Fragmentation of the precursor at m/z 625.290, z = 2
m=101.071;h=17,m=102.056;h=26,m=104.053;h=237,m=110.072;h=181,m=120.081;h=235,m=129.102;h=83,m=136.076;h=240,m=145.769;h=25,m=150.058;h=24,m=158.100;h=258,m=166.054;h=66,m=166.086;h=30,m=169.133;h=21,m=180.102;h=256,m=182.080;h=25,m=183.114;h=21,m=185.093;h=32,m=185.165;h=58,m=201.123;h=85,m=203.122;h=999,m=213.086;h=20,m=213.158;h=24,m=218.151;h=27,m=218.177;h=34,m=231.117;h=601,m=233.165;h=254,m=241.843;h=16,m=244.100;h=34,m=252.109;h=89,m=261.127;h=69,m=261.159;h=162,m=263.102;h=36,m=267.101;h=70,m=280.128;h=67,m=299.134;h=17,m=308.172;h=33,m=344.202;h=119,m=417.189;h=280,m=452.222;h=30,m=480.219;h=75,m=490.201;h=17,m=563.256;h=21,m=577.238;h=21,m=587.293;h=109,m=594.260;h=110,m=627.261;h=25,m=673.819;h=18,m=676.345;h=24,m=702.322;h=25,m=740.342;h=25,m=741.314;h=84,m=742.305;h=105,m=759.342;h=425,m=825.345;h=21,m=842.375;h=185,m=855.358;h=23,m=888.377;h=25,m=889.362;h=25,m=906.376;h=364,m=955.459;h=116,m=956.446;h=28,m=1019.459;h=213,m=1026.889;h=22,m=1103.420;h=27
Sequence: MVIM[Oxidation]GDGLHNF 0.85; MVIM[Oxidation]GDGIHNF 0.10
Leucine and isoleucine cannot be told apart here.
Modifications: oxidation on M4
Molecular formula: C54H84N14O16S2
Monoisotopic mass: 1248.5631 Da
Bonds covered: 8 of 10
Neutral mass: 1248.565 Da
Assignments for the first candidate: 203.122: a2; 231.117: b2; 759.342: y7; 906.376: y8; 417.189: y3; 104.053: immonium M; 120.081: immonium F; 1019.459: y9; 842.375: y8-CH4SO; 110.072: immonium H; 344.202: b3; 955.459: y9-CH4SO; 587.293: y5; 742.305: y7-NH3; 252.109: internal HN; 261.127: internal IM[Oxidation]; 280.128: y2; 185.165: internal VI-CO; 263.102: y2-NH3; 308.172: internal GLH; 166.086: y1; 888.377: y8-H2O; 889.362: y8-NH3; 702.322: y6; 213.158: internal VI

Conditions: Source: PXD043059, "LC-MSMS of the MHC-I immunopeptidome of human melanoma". Derived from Homo sapiens. Sample conditions: extract: MHC class I immunoprecipitated peptides. Which protease was used? None; the peptides were measured undigested. The mass spectrometer was orbitrap.